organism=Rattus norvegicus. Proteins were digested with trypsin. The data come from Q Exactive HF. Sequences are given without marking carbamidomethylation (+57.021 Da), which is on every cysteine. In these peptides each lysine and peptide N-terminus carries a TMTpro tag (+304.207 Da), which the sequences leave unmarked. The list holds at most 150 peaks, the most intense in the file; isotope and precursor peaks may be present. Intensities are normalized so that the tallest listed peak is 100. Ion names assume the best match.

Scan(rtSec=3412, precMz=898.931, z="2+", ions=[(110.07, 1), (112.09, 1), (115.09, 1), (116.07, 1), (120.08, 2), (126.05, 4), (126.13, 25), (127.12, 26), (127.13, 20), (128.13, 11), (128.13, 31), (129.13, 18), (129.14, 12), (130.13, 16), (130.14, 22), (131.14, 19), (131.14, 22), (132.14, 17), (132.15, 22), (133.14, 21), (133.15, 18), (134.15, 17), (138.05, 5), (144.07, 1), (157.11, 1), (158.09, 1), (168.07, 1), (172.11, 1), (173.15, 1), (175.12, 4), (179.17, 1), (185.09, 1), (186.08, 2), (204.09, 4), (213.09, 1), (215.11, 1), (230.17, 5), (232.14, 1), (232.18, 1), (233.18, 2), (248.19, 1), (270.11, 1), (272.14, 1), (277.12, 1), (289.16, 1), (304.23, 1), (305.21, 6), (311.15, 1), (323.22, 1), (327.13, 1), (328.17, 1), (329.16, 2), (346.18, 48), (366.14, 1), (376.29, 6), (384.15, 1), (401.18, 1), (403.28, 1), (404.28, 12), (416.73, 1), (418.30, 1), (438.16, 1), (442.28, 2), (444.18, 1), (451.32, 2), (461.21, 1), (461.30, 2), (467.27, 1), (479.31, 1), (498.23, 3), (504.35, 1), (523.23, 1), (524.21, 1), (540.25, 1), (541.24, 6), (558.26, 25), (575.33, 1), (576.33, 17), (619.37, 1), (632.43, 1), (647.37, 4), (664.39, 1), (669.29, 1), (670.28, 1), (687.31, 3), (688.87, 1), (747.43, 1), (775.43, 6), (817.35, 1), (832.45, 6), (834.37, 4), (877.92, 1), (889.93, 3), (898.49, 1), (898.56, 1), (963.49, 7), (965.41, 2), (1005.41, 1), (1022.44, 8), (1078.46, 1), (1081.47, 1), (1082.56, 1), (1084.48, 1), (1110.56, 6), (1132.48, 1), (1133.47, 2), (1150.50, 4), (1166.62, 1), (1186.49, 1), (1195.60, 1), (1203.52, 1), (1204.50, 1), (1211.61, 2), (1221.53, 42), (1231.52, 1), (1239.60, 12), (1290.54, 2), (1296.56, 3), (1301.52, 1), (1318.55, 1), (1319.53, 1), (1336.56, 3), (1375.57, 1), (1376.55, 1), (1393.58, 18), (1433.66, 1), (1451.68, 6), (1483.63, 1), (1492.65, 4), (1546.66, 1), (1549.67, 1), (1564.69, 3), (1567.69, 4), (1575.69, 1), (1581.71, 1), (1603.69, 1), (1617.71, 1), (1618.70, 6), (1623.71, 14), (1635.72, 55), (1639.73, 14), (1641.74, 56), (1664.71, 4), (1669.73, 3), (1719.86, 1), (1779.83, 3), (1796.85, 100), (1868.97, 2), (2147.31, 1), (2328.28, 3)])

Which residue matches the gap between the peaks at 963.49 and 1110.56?
The gap comes to 147.07. The residue that fits is phenylalanine (F), residue mass 147.07.

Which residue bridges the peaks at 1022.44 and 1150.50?
Gap: 128.06 | Match: glutamine (Q) | Residue mass: 128.06

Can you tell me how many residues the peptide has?
A total of 15 residues.

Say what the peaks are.
y1+ +R at 175.12; y2+ +G at 232.14; y3+ +G at 289.16; y4+ +G at 346.18; y5+ +D at 461.21; y6+ +P at 558.26; y7+ +E at 687.31; y8+ +F at 834.37; y9+ +M at 965.41; y10+ +G at 1022.44; y11+ +Q at 1150.50; y12+ +A at 1221.53; y13+ +D at 1336.56; y14+ +G at 1393.58; b1+ +V at 404.28; b2+ +G at 461.30; b3+ +D at 576.33; b4+ +A at 647.37; b5+ +Q at 775.43; b6+ +G at 832.45; b7+ +M at 963.49; b8+ +F at 1110.56; b9+ +E at 1239.60; b11+ +PD at 1451.68; y1-H2O+ at 157.11; y1-NH3+ at 158.09; y2-NH3+ at 215.11; y3-NH3+ at 272.14; y4-H2O+ at 328.17; y4-NH3+ at 329.16; y5-NH3+ at 444.18; y6-H2O+ at 540.25; y6-NH3+ at 541.24; y7-H2O+ at 669.29; y7-NH3+ at 670.28; y8-NH3+ at 817.35; y10-NH3+ at 1005.41; y11-H2O+ at 1132.48; y11-NH3+ at 1133.47; y12-H2O+ at 1203.52; y12-NH3+ at 1204.50; y13-H2O+ at 1318.55; y13-NH3+ at 1319.53; y14-H2O+ at 1375.57; y14-NH3+ at 1376.55; b11-H2O+ at 1433.66; a1+ at 376.29; a4+ at 619.37; a5+ at 747.43; a8+ at 1082.56; a9+ at 1211.61; p-H2O++ at 889.93; p+ at 1796.85; PD-CO internal at 185.09; PD internal at 213.09; PDG internal at 270.11; FE internal at 277.12; PDGG internal at 327.13; PDGGG internal at 384.15; immonium R-NH3 at 112.09; immonium F at 120.08; tag ion at 305.21; reporter at 126.13; reporter at 127.12; reporter at 127.13; reporter at 128.13; reporter at 128.13; reporter at 129.13; reporter at 129.14; reporter at 130.13; reporter at 130.14; reporter at 131.14; reporter at 131.14; reporter at 132.14; reporter at 132.15; reporter at 133.14; reporter at 133.15; reporter at 134.15

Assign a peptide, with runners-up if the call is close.
VGDAQGMFEPDGGGR 0.99

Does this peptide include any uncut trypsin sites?
None present.

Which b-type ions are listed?
b1, b2, b3, b4, b5, b6, b7, b8, b9 and b11.